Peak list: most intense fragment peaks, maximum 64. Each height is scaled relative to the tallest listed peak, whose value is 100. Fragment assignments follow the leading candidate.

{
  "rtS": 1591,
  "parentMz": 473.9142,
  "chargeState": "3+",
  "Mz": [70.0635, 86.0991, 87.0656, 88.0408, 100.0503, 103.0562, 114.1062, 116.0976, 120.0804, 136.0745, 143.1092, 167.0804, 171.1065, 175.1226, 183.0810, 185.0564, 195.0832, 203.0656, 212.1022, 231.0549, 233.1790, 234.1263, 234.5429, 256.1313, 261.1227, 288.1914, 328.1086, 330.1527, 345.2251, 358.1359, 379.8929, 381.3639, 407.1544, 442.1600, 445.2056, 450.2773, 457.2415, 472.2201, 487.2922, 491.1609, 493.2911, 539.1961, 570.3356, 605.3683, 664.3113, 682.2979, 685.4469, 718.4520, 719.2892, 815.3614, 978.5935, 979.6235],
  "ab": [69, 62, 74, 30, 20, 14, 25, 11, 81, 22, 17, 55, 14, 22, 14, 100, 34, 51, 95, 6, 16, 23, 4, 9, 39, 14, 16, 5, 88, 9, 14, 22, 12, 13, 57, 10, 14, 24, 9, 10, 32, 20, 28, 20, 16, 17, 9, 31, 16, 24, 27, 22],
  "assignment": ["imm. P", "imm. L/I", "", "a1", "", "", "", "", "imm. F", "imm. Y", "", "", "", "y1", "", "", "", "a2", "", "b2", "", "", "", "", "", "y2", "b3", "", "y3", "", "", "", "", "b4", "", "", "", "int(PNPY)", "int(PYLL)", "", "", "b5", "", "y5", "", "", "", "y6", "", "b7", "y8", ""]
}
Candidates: {"DDPNPYLLFGIR": "99%"}
Modified residues: none
Molecular formula: C66H98N16O19
Mass error: +1.0 ppm
Matched intensity: 42%
Bonds covered: 9 of 11
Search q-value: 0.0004
Neutral mass: 1418.721 Da
Cleavage: one end was not made by the enzyme

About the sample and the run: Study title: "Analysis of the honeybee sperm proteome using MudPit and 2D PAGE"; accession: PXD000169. Organism(s): Apis mellifera. Digest: trypsin.